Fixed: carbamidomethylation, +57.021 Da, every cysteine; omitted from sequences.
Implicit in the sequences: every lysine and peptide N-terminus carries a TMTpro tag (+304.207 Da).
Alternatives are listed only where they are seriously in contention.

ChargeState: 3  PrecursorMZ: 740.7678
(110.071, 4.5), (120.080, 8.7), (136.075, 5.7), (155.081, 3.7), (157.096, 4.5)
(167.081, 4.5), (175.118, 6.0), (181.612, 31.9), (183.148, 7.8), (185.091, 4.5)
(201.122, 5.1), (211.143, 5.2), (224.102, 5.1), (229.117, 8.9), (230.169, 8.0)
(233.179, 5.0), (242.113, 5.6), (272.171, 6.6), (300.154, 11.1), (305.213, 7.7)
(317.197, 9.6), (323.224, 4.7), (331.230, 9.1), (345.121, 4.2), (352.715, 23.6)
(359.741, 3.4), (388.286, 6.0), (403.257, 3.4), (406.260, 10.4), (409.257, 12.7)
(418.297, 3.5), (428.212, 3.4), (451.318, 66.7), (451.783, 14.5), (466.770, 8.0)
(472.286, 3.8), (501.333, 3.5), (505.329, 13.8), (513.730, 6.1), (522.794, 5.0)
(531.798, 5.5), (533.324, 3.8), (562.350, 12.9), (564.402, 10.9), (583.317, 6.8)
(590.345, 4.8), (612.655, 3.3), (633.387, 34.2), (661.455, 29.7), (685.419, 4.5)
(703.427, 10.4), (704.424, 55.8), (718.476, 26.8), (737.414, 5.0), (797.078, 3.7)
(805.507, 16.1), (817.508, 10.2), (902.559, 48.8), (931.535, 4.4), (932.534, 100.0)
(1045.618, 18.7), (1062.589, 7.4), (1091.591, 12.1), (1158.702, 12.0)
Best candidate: TVGAALDILCPSGPIK, 99%
PTMs: only the fixed ones
Chemical formula: C87[13C]14H172N20[15N]4O28S
Matched intensity: 73%
Source protein: Beta-galactosidase (GLB1, P16278)
Position in protein: 384-399
Stretches of unproven order: none
Fragment matches: 155.081 [int(GP)], 157.096 [int(VG)], 167.081 [int(PS-H2O)], 183.148 [int(PI-CO)], 185.091 [int(PS)], 201.122 [int(LD-CO)], 211.143 [int(PI)], 224.102 [int(PSG-H2O)], 229.117 [int(LD)], 242.113 [int(PSG)], 300.154 [int(ALD)], 305.213 [tag ion], 331.230 [y3(2+)], 345.121 [int(CPS)], 359.741 [y4(2+)], 403.257 [y5(2+)], 406.260 [b1], 451.318 [y1], 451.783 [y6(2+)], 505.329 [b2], 522.794 [y7-H2O(2+)], 531.798 [y7(2+)], 562.350 [b3], 564.402 [y2], 633.387 [b4], 661.455 [y3], 704.424 [b5], 718.476 [y4], 805.507 [y5], 817.508 [b6], 902.559 [y6], 932.534 [b7], 1045.618 [b8], 1062.589 [y7], 1158.702 [b9]

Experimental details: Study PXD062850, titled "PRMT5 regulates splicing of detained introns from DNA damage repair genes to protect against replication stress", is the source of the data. Sample source (organism): Homo sapiens. Proteolysis: trypsin. Spectra were acquired by HCD fragmentation; the instrument was Orbitrap Eclipse.